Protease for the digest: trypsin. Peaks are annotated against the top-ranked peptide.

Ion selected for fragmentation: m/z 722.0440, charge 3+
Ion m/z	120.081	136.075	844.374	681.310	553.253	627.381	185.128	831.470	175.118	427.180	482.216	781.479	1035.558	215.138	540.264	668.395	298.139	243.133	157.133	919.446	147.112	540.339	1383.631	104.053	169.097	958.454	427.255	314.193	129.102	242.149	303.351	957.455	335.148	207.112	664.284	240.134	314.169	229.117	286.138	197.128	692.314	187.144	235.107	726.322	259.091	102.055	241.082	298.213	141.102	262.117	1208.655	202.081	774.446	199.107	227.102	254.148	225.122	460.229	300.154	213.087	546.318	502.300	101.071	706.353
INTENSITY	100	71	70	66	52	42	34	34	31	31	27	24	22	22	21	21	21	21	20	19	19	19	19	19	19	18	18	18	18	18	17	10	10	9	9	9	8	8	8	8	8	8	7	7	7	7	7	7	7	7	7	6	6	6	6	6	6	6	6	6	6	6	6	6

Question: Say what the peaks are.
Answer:
- 175.118: y1 +R
- 335.148: y2 +C[+57.0215]
- 482.216: y3 +F
- 553.253: y4 +A
- 681.310: y5 +Q
- 844.374: y6 +Y
- 957.455: y7 +L
- 1383.631: y11
- 692.314: y11(2+)
- 185.128: b2 +AL
- 298.213: b3 +L
- 427.255: b4 +E
- 540.339: b5 +L
- 668.395: b6 +Q
- 781.479: b7 +L
- 664.284: y5-NH3
- 157.133: a2
- 141.102: int(PA-CO)
- 169.097: int(PA)
- 215.138: int(LE-CO)
- 225.122: int(LE-H2O)
- 241.082: int(EE-H2O)
- 242.149: int(LQ)
- 243.133: int(LE)
- 259.091: int(EE)
- 298.139: int(PAE)
- 427.180: int(PAEE)
- 540.264: int(PAEEL)
- 101.071: imm. Q
- 102.055: imm. E
- 120.081: imm. F
- 136.075: imm. Y

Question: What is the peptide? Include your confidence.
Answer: {"ALLELQLPAEELYQAFC[+57.0215]R": "99%"}

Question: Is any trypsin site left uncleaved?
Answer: No.